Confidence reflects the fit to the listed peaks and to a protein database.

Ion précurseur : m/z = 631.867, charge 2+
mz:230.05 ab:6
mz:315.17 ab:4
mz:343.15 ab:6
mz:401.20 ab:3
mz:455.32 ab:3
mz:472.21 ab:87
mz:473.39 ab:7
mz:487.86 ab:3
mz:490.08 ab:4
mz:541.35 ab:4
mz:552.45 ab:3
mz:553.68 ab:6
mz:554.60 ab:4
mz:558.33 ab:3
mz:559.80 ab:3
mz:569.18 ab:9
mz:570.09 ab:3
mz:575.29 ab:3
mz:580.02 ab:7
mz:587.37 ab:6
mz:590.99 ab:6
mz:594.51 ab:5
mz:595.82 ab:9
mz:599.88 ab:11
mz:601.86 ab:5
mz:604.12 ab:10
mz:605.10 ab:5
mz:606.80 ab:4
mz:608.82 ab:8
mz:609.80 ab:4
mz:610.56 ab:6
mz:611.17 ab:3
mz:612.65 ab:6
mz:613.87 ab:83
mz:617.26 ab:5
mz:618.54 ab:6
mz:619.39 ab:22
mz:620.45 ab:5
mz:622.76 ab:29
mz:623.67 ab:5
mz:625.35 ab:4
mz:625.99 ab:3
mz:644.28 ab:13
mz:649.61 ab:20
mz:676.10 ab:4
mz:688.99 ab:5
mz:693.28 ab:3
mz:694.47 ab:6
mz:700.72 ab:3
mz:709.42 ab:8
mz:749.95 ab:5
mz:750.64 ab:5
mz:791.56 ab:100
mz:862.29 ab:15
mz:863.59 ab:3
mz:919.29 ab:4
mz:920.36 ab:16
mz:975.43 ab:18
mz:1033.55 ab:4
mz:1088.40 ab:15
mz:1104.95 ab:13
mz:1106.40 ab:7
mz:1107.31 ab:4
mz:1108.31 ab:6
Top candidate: [TMT6plex]-K[GG]SSDTLLR
Confidence: 95%
Modified residues: a TMT 6/10/11-plex tag on the N-terminus and a diglycine remnant of ubiquitin on K1; Matched intensity: 41%; Cleavages seen: 5 of 7; Observed mass: 1261.719 Da; Stretches of unproven order: D4-T5
Fragment matches:
mz:230.05 ab:6 "none"
mz:315.17 ab:4 "none"
mz:343.15 ab:6 "none"
mz:401.20 ab:3 "y3"
mz:455.32 ab:3 "none"
mz:472.21 ab:87 "b1"
mz:473.39 ab:7 "b1 isotope"
mz:487.86 ab:3 "none"
mz:490.08 ab:4 "none"
mz:541.35 ab:4 "b2-H2O"
mz:552.45 ab:3 "none"
mz:553.68 ab:6 "none"
mz:554.60 ab:4 "none"
mz:558.33 ab:3 "none"
mz:559.80 ab:3 "none"
mz:569.18 ab:9 "none"
mz:570.09 ab:3 "none"
mz:575.29 ab:3 "none"
mz:580.02 ab:7 "none"
mz:587.37 ab:6 "none"
mz:590.99 ab:6 "none"
mz:594.51 ab:5 "none"
mz:595.82 ab:9 "none"
mz:599.88 ab:11 "none"
mz:601.86 ab:5 "none"
mz:604.12 ab:10 "none"
mz:605.10 ab:5 "none"
mz:606.80 ab:4 "none"
mz:608.82 ab:8 "none"
mz:609.80 ab:4 "none"
mz:610.56 ab:6 "none"
mz:611.17 ab:3 "none"
mz:612.65 ab:6 "none"
mz:613.87 ab:83 "none"
mz:617.26 ab:5 "y5"
mz:618.54 ab:6 "none"
mz:619.39 ab:22 "none"
mz:620.45 ab:5 "none"
mz:622.76 ab:29 "parent-H2O++"
mz:623.67 ab:5 "none"
mz:625.35 ab:4 "none"
mz:625.99 ab:3 "none"
mz:644.28 ab:13 "none"
mz:649.61 ab:20 "none"
mz:676.10 ab:4 "none"
mz:688.99 ab:5 "none"
mz:693.28 ab:3 "none"
mz:694.47 ab:6 "none"
mz:700.72 ab:3 "none"
mz:709.42 ab:8 "none"
mz:749.95 ab:5 "none"
mz:750.64 ab:5 "none"
mz:791.56 ab:100 "y7"
mz:862.29 ab:15 "b5"
mz:863.59 ab:3 "none"
mz:919.29 ab:4 "none"
mz:920.36 ab:16 "none"
mz:975.43 ab:18 "b6"
mz:1033.55 ab:4 "none"
mz:1088.40 ab:15 "b7"
mz:1104.95 ab:13 "none"
mz:1106.40 ab:7 "none"
mz:1107.31 ab:4 "none"
mz:1108.31 ab:6 "none"

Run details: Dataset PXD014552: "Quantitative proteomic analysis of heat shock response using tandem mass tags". Sample source (organism): Saccharomyces cerevisiae. The fragment scans are low resolution (about ±0.5 m/z).